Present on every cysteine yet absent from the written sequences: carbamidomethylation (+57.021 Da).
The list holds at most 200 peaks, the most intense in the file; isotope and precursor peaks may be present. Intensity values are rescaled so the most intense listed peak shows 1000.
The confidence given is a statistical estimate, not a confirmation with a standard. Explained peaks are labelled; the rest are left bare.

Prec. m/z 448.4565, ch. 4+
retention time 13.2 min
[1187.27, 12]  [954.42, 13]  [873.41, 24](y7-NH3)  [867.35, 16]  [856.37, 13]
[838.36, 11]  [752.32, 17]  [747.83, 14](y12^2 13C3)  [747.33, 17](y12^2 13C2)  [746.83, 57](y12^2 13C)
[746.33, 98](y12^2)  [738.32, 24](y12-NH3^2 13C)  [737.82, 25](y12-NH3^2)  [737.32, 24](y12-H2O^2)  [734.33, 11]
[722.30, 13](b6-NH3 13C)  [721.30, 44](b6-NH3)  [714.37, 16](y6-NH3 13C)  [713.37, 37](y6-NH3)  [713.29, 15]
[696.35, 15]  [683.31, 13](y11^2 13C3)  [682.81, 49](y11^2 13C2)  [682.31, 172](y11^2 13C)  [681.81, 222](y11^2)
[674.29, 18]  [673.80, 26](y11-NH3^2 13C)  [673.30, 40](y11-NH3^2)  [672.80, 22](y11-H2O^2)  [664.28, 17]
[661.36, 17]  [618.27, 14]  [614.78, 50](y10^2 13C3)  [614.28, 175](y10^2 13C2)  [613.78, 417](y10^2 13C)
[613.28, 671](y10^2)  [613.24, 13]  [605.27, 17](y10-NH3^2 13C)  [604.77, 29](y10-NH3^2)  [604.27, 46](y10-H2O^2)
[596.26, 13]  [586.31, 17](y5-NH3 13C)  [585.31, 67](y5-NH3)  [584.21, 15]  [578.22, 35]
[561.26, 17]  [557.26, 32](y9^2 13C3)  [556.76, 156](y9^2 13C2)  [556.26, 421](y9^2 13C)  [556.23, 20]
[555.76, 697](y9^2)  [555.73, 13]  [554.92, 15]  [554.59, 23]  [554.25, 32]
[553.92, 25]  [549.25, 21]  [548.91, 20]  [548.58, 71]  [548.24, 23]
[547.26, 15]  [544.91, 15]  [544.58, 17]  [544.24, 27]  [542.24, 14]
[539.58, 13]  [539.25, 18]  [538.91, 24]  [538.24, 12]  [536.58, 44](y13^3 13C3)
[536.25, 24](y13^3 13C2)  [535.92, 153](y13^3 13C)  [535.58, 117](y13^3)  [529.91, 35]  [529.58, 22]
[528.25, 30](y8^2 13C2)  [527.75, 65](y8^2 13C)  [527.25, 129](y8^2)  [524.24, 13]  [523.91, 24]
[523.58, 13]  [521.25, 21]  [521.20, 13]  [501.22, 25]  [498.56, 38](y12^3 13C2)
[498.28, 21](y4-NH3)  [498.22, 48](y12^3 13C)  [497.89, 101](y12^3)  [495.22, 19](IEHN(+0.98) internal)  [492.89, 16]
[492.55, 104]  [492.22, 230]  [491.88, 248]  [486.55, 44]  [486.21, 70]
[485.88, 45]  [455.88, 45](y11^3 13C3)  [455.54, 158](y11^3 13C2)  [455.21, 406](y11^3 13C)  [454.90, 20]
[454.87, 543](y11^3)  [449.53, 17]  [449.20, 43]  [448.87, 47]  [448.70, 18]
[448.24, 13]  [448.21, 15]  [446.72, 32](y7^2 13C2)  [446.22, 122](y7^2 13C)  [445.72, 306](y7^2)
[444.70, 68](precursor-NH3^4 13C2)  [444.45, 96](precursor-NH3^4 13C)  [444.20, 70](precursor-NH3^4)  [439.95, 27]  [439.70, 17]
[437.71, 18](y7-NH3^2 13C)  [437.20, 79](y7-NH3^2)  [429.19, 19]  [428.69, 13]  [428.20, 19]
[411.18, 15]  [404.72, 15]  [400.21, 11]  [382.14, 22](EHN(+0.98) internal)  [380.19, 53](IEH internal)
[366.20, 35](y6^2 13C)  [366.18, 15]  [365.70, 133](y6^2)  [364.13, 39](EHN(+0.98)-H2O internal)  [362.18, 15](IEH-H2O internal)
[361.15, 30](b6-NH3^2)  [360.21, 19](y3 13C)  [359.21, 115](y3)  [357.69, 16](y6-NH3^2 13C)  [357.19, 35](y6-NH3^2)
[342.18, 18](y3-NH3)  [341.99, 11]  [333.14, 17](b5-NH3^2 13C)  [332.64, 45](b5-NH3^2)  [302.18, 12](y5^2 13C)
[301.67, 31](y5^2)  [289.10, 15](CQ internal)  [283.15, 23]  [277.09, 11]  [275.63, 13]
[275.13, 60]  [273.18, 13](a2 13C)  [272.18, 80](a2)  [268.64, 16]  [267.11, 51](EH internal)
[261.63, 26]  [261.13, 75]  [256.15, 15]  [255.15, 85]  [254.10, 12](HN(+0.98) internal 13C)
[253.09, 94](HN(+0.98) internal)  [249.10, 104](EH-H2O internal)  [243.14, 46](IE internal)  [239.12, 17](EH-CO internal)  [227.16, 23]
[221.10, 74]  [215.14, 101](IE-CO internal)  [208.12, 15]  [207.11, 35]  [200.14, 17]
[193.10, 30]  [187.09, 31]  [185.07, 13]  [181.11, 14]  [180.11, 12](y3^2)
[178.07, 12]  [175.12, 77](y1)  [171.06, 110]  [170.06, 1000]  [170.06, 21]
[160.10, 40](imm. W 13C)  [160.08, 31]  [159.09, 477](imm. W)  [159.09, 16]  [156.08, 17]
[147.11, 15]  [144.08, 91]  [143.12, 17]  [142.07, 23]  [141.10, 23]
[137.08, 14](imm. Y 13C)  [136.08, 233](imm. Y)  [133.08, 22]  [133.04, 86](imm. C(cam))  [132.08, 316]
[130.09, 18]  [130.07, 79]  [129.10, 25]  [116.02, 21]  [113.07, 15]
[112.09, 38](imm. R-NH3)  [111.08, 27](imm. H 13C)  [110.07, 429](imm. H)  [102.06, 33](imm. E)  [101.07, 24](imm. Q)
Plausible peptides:
- WIEHN(+0.98)GYCQSRPSR: very strong
PTMs: deamidation on N5
Calculated monoisotopic mass: 1789.7955 Da
Intensity explained: 67%
Bonds covered: 11 of 13
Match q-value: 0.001
Residues the ladder does not order: S10-R11, P12-S13

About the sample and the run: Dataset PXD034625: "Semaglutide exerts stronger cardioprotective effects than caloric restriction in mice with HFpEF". The sample analysed here came from Mus musculus. Conditions of this sample: material: blood plasma. The enzyme used for digestion was trypsin. The fragmentation method was HCD.